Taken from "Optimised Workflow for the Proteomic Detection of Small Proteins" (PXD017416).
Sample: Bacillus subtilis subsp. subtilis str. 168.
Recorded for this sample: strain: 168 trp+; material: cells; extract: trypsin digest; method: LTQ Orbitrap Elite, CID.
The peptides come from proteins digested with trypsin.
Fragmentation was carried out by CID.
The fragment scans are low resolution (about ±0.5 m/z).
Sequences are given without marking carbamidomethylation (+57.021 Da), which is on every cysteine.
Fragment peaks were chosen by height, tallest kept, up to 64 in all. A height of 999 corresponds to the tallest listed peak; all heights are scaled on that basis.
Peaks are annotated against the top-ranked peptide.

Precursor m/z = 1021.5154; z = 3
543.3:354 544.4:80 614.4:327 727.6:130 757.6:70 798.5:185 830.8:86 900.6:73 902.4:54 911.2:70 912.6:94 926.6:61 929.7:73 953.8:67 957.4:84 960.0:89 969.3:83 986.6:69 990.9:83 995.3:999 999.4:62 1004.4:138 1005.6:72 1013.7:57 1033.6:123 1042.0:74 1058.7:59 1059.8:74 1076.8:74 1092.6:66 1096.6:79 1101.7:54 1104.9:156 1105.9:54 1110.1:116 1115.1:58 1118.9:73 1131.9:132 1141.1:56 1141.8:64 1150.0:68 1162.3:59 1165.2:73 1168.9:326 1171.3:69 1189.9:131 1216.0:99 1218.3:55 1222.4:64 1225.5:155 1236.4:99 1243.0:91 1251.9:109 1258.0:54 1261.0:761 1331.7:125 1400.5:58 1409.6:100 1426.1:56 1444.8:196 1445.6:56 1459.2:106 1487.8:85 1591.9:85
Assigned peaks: 543.3 = y5; 614.4 = y6; 727.6 = y7; 798.5 = y8; 926.6 = y9; 1013.7 = y10; 1033.6 = b10; 1331.7 = b13; 1444.8 = b14; 1591.9 = b15; 1168.9 = b24++; 1225.5 = b25++; 1261.0 = b26++; 1409.6 = b29++; 1251.9 = b26-H2O++; 544.4 = y5 isotope
Proposed peptides:
* EASPESFEGVNIALFSAGGSVSQALAPEAVK | 0.90
Modifications: none | Molecular formula: C135H212N34O47 | Mass error: -0.0 ppm | Explained intensity: 40% | Cleavages seen: 11 of 30 | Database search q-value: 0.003 | Protein match: Aspartate-semialdehyde dehydrogenase (asd, Q04797) | Protein positions: 58-88 | Order not shown by the fragments: E1-V10, N11-A13, S16-V21, P27-A29, V30-K31